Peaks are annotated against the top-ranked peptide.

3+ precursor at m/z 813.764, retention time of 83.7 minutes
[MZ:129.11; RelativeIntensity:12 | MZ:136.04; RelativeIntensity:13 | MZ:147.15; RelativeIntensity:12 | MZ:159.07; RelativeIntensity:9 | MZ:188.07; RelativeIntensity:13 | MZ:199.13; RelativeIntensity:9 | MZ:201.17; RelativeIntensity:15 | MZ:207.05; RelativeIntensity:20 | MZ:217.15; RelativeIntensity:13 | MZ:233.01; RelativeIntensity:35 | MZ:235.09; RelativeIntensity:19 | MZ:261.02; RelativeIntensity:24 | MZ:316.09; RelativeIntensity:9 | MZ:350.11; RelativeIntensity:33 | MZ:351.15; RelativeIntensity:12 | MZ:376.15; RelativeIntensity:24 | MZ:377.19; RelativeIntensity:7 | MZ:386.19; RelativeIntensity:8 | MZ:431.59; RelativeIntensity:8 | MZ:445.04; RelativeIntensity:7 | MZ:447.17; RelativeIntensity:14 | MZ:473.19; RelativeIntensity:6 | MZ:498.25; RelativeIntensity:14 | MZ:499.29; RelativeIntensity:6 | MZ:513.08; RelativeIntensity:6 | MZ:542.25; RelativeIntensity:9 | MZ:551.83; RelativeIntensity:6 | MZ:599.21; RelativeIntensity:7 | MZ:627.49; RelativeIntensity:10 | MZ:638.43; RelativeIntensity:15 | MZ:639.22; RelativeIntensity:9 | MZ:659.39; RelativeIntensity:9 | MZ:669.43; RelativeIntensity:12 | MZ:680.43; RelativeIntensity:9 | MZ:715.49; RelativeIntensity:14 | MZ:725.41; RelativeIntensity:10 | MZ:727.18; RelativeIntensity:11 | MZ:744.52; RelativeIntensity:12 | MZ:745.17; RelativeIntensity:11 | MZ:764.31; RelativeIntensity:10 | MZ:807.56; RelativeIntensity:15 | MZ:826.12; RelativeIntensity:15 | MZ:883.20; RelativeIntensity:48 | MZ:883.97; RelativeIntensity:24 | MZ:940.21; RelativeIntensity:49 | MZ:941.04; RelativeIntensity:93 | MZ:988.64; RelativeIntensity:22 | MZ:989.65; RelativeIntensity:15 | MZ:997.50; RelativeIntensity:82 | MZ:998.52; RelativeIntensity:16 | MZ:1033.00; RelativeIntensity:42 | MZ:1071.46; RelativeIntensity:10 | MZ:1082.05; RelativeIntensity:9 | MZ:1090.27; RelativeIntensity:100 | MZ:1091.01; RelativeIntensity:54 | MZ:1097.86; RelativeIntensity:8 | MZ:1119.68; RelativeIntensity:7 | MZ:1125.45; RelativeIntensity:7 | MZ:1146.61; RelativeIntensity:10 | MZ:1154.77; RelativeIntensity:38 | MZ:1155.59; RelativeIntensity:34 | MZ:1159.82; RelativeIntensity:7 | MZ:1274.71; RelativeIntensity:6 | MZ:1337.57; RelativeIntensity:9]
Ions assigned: 201.17 = y3^2 +LLR, 498.25 = y4 +P, 725.41 = y6 +NI, 1119.68 = y10, 638.43 = y11^2 +R, 744.52 = y13^2 +VI, 826.12 = y14^2 +Y, 883.20 = y15^2 +N, 940.21 = y16^2 +D, 627.49 = y16^3, 997.50 = y17^2 +L, 1033.00 = y18^2 +A, 1090.27 = y19^2 +D, 727.18 = y19^3, 1154.77 = y20^2 +E, 261.02 = b2 +ME, 376.15 = b3 +D, 447.17 = b4 +A, 542.25 = b5-18, 233.01 = a2, 680.43 = b12-18^2 or b18^3, 136.04 = Imm-Y, 377.19 = b3+i, 499.29 = y4+i
Proposed sequence: MEDALDNYVIRGVTHNIPLLR (prob. 99%)
PTMs: none; Molecular formula: C107H175N31O32S; Calculated monoisotopic mass: 2438.2740 Da; Intensity explained: 50%; Bonds covered: 13 of 20; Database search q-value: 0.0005; Organism: Xenopus laevis; Order not shown by the fragments: V9-I10, G12-H15, N16-I17, L19-R21

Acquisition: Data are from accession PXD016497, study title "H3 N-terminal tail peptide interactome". Material from Xenopus laevis was analysed. Conditions of this sample: material: egg extract; extract: biotinylated H3.3 N-terminal tail peptide pull-down, streptavidin beads. Proteins were cut into peptides with trypsin. Fragment spectra were generated by HCD and measured on Orbitrap Fusion. Fragments were measured at unit resolution, so match them within 0.5 m/z.